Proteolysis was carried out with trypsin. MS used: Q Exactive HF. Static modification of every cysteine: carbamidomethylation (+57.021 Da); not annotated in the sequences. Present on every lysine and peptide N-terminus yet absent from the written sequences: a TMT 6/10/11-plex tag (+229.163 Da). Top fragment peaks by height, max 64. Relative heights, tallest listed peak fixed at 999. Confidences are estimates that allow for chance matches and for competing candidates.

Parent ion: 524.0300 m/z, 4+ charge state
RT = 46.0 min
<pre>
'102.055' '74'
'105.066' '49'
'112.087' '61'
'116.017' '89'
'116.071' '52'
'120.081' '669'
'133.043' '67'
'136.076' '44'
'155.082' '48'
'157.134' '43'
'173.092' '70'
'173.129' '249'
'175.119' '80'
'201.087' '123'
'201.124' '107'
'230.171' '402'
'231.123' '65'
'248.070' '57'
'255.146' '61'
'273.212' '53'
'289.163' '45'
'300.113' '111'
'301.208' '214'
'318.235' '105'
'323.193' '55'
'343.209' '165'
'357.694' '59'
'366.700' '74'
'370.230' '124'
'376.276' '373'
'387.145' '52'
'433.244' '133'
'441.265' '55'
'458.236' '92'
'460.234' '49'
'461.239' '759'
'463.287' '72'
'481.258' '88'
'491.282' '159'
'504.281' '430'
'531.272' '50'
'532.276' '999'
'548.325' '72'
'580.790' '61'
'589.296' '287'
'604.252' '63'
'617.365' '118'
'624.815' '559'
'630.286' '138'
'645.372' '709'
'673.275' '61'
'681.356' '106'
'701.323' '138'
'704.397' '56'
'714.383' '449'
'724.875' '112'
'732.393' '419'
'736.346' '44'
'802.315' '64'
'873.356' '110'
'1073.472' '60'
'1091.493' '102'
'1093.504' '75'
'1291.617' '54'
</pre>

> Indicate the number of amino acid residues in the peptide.
It has 15 residues.

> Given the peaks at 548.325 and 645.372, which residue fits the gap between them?
Observed 97.047, residue mass 97.053, matched to proline (P).

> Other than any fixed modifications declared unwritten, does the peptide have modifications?
No, none to report.

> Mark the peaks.
376.276 y1 +K; 548.325 y3 +GD; 645.372 y4 +P; 323.193 y4^2; 481.258 y6^2 +CR; 589.296 y8^2 +ES; 624.815 y9^2 +A; 681.356 y10^2 +I; 301.208 b1 +A; 461.239 b2 +C; 532.276 b3 +A; 732.393 b5 +LS; 714.383 b5-H2O; 273.212 a1; 433.244 a2; 504.281 a3; 704.397 a5; 155.082 internal PG; 173.092 internal AE-CO; 173.129 internal LS-CO; 201.087 internal AE; 201.124 internal LS; 248.070 internal SC; 102.055 Imm-E; 112.087 Imm-R-NH3; 133.043 Imm-C(cam); 230.171 whole tag

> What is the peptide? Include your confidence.
ACALSIAESCRPGDK (confident)

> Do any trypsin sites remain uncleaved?
The peptide contains none.

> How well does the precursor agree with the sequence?
The theoretical m/z is 524.0275, which gives an error of +4.7 ppm.

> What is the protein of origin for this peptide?
Succinate dehydrogenase [ubiquinone] flavoprotein subunit, mitochondrial (Sdha, Q8K2B3), residues 466 to 480.

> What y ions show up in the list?
y1, y3, y4, y6, y8, y9 and y10.